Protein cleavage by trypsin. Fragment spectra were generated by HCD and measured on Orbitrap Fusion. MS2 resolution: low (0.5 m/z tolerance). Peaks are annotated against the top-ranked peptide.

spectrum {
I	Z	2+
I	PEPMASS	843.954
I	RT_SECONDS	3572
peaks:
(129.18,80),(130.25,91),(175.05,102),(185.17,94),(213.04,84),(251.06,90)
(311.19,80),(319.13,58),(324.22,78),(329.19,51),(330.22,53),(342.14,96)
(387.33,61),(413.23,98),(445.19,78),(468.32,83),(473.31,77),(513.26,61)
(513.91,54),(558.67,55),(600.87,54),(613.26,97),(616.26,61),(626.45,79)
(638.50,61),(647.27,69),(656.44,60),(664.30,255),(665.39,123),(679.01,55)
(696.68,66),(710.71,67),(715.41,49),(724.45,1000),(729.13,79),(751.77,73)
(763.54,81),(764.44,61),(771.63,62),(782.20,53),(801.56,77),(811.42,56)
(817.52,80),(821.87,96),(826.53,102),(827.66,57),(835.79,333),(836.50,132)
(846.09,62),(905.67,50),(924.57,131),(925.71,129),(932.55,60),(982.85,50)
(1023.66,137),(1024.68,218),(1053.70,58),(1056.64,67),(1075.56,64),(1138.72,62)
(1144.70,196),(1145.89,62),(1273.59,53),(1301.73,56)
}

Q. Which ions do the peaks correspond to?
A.
mz,ion
175.05,y1
251.06,a2
387.33,y3
613.26,y5
647.27,b5-NH3
664.30,b5
665.39,b5 isotope
763.54,b6
835.79,p-NH3(2+)
924.57,y8
1023.66,y9
1056.64,b9-H2O
1138.72,y10

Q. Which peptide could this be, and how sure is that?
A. MFRNDVPITPELVR, 0.99

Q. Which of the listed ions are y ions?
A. y1, y3, y5, y8, y9 and y10.